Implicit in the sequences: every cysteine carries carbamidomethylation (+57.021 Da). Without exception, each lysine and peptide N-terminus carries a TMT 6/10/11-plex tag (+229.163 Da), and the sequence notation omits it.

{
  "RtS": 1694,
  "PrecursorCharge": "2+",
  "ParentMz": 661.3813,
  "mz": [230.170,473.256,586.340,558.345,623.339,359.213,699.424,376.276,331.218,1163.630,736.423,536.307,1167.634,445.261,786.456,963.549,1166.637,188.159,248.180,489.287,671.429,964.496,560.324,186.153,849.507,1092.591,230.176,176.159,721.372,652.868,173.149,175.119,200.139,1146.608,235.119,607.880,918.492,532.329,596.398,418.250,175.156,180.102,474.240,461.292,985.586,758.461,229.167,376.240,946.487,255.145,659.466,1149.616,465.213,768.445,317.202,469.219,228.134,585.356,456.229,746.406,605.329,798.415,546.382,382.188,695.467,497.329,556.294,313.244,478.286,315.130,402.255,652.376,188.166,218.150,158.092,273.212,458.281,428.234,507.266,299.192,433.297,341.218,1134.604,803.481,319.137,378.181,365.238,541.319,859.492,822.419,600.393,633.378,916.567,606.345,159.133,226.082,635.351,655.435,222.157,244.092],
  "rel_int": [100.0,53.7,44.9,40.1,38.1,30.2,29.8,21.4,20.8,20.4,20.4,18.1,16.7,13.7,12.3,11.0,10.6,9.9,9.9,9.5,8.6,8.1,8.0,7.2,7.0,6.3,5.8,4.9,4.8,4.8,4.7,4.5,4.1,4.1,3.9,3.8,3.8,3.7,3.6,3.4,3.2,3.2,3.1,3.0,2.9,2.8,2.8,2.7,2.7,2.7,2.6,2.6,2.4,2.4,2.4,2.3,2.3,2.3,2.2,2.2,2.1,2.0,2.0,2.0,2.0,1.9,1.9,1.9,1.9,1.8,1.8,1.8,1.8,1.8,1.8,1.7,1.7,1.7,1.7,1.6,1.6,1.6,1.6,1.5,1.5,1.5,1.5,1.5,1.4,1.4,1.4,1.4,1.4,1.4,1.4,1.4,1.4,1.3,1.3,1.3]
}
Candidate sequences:
1) ENLLSCK, very high
Modified residues: only the fixed ones; Molecular formula: C51[13C]8H102N12[15N]2O17S; Calculated monoisotopic mass: 1320.7477 Da; Precursor mass error: +0.2 ppm; Bond coverage: 6 of 6; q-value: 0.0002; Protein match: Exocyst complex component 4 (Exoc4, Q62824); Precursor neutral mass: 1320.748 Da; Residues whose order the peaks leave open: none
Annotated peaks: 200.139 = internal NL-CO, 228.134 = internal NL, 230.170 = cleaved tag, 331.218 = a(1)+, 341.218 = internal NLL, 359.213 = b(1)+, 376.276 = y(1)+, 445.261 = a(2)+, 456.229 = b(2)-NH3+, 473.256 = b(2)+, 474.240 = internal LLSC, 536.307 = y(2)+, 558.345 = a(3)+, 586.340 = b(3)+, 605.329 = y(3)-H2O+, 623.339 = y(3)+, 652.376 = prec-H2O++, 652.868 = prec-NH3++, 671.429 = a(4)+, 699.424 = b(4)+, 736.423 = y(4)+, 758.461 = a(5)+, 768.445 = b(5)-H2O+, 786.456 = b(5)+, 849.507 = y(5)+, 918.492 = a(6)+, 946.487 = b(6)+, 963.549 = y(6)+

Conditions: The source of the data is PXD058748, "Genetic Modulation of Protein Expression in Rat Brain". The sample was obtained from Rattus norvegicus. Conditions of this sample: material: whole brain. Cleavage enzyme: trypsin. Instrument used: Orbitrap Fusion. Fragmentation used: HCD.